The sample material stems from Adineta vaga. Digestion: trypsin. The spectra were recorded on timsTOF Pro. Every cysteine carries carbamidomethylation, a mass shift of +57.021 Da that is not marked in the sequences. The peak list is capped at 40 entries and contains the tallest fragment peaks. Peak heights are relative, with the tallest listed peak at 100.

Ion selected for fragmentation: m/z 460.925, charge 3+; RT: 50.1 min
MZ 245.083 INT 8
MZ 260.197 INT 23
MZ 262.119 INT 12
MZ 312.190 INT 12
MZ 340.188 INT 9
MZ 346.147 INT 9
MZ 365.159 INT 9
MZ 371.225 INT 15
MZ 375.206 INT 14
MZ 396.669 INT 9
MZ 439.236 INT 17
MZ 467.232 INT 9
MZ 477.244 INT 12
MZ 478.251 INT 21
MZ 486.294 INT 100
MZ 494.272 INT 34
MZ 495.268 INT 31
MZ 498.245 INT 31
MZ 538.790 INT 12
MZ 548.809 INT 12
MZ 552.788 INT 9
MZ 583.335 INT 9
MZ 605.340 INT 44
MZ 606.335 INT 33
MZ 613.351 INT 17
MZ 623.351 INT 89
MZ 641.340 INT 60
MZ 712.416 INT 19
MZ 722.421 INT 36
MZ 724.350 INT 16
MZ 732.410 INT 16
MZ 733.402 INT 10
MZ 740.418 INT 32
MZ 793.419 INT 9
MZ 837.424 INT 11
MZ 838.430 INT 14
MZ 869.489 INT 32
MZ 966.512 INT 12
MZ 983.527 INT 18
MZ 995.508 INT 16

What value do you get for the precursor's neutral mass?
By the relation M = (m/z − 1.00728) × 3, M is 1379.753 Da.

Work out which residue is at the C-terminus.
K (lysine).

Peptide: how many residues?
Its length is 12 residues.

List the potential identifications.
1. QGVLNFVHPELK (almost certain)

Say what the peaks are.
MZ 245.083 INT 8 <?>
MZ 260.197 INT 23 <y2>
MZ 262.119 INT 12 <internal-NF>
MZ 312.190 INT 12 <?>
MZ 340.188 INT 9 <internal-PEL>
MZ 346.147 INT 9 <?>
MZ 365.159 INT 9 <?>
MZ 371.225 INT 15 <y3-H2O>
MZ 375.206 INT 14 <internal-LNF>
MZ 396.669 INT 9 <?>
MZ 439.236 INT 17 <b8-H2O++>
MZ 467.232 INT 9 <?>
MZ 477.244 INT 12 <internal-HPEL>
MZ 478.251 INT 21 <?>
MZ 486.294 INT 100 <y4>
MZ 494.272 INT 34 <b5-H2O>
MZ 495.268 INT 31 <?>
MZ 498.245 INT 31 <internal-NFVH>
MZ 538.790 INT 12 <?>
MZ 548.809 INT 12 <y9++>
MZ 552.788 INT 9 <?>
MZ 583.335 INT 9 <?>
MZ 605.340 INT 44 <y5-H2O>
MZ 606.335 INT 33 <y5-NH3>
MZ 613.351 INT 17 <?>
MZ 623.351 INT 89 <y5>
MZ 641.340 INT 60 <b6-H2O>
MZ 712.416 INT 19 <?>
MZ 722.421 INT 36 <y6>
MZ 724.350 INT 16 <?>
MZ 732.410 INT 16 <?>
MZ 733.402 INT 10 <?>
MZ 740.418 INT 32 <b7-H2O>
MZ 793.419 INT 9 <?>
MZ 837.424 INT 11 <?>
MZ 838.430 INT 14 <?>
MZ 869.489 INT 32 <y7>
MZ 966.512 INT 12 <y8-NH3>
MZ 983.527 INT 18 <y8>
MZ 995.508 INT 16 <?>

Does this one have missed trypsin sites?
Zero missed sites.

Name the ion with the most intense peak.
The ion observed at m/z 486.294 is y4. It represents the last 4 residues (PELK), charge 1+.

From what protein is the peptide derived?
Eukaryotic translation initiation factor 3 subunit A (XAT740_LOCUS14223, A0A814I801, Adineta ricciae), residues 375 to 386; the same sequence is also encoded elsewhere (other genes: 6).

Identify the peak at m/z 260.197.
At m/z 260.197 the ion is y2, which denotes the last 2 residues (LK), charge 1+.